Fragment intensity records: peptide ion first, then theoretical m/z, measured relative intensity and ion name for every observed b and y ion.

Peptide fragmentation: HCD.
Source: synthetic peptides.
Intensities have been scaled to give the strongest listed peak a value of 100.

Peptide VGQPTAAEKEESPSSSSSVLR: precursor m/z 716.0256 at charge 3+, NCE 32
157.097/14 [b2]
175.119/6 [y1]
285.156/28 [b3]
288.203/3 [y2]
387.271/2 [y3]
460.246/23 [y9++]
474.303/4 [y4]
503.762/4 [y10++]
561.336/8 [y5]
648.367/11 [y6]
696.852/8 [y13++]
735.400/17 [y7]
754.373/1 [b8]
761.373/4 [y14++]
796.892/11 [y15++]
822.432/18 [y8]
832.410/14 [y16++]
882.934/12 [y17++]
919.484/43 [y9]
931.461/100 [y18++]
986.479/1 [b20++]
1006.516/21 [y10]
1024.000/8 [y20++]
1135.559/13 [y11]
1140.553/2 [b11]
1227.585/3 [b12]
1264.602/16 [y12]
1392.697/7 [y13]
1521.739/3 [y14]
1592.776/1 [y15]

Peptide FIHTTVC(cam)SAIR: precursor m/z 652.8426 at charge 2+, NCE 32
175.119/12 [y1]
261.160/3 [b2]
288.203/1 [y2]
359.240/2 [y3]
398.219/40 [b3]
446.272/3 [y4]
454.237/3 [y8++]
499.266/7 [b4]
522.766/98 [y9++]
579.308/4 [y10++]
600.314/1 [b5]
606.303/14 [y5]
699.382/1 [b6]
705.371/20 [y6]
806.419/61 [y7]
907.467/100 [y8]
946.445/1 [b8]
1017.482/1 [b9]
1044.526/33 [y9]

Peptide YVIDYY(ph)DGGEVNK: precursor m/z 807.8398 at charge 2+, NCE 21
147.113/2 [y1]
261.156/5 [y2]
263.139/49 [b2]
360.224/3 [y3]
376.223/17 [b3]
491.250/8 [b4]
546.288/2 [y5]
603.310/11 [y6]
676.774/100 [y11++]
718.337/5 [y7]
726.308/4 [y12++]
1012.370/9 [b7]
1124.430/9 [y9]
1239.457/49 [y10]
1352.541/43 [y11]
1354.524/4 [b11]
1468.567/3 [b12]

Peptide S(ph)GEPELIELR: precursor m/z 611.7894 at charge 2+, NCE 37
175.119/32 [y1]
225.027/5 [b2]
288.203/25 [y2]
354.070/15 [b3]
417.246/15 [y3]
435.258/16 [y7++]
530.330/23 [y4]
643.414/51 [y5]
772.456/30 [y6]
869.509/100 [y7]

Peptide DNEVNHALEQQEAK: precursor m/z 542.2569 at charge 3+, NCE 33
147.113/37 [y1]
218.150/71 [y2]
230.077/100 [b2]
238.129/1 [y4++]
302.158/3 [y5++]
347.193/24 [y3]
355.149/4 [b6++]
359.120/25 [b3]
366.680/1 [y6++]
390.667/2 [b7++]
423.222/3 [y7++]
475.251/32 [y4]
511.731/2 [b9++]
527.270/72 [y9++]
584.291/94 [y10++]
603.310/44 [y5]
633.826/58 [y11++]
698.347/71 [y12++]
709.290/3 [b6]
732.352/67 [y6]
755.368/6 [y13++]
780.327/7 [b7]
845.436/49 [y7]
893.411/3 [b8]
916.473/48 [y8]
1022.454/3 [b9]
1053.532/8 [y9]
1167.575/3 [y10]